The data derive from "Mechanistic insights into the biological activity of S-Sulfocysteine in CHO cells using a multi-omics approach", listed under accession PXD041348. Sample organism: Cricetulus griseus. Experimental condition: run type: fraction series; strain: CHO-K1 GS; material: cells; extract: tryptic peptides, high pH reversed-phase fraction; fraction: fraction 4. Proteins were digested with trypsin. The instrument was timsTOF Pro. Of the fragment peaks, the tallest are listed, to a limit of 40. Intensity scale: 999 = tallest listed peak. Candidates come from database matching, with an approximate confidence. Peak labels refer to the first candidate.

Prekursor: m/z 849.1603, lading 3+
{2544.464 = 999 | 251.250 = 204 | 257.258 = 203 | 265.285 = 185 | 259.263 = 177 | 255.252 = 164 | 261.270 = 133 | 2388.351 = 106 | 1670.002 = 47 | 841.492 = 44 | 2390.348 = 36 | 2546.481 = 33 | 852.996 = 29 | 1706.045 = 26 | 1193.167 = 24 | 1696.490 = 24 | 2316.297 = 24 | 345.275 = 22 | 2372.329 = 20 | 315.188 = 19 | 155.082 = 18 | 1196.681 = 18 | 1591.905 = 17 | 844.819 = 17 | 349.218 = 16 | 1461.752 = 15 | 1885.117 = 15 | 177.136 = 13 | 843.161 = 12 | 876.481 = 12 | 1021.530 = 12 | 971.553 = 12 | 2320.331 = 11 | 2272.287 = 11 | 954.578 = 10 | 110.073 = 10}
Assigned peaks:
841.492: y8
954.578: y9 +L
1670.002: y12 +PWK[TMTpro]
1885.117: y14 +SQ
876.481: b5
1591.905: b8 +PWK[TMTpro]
852.996: b9^2+ +L
2272.287: b15
843.161: precursor-H2O^3+
Suggested sequence: [TMTpro]-LQDSQPWK[TMTpro]LPGLQATVR
Certainty: 0.90
Share of listed intensity explained: 7%; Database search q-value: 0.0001; Measured neutral mass: 2544.459 Da; Order taken from the database: L1-D3, S4-Q5, P6-K8, P10-T15, V16-R17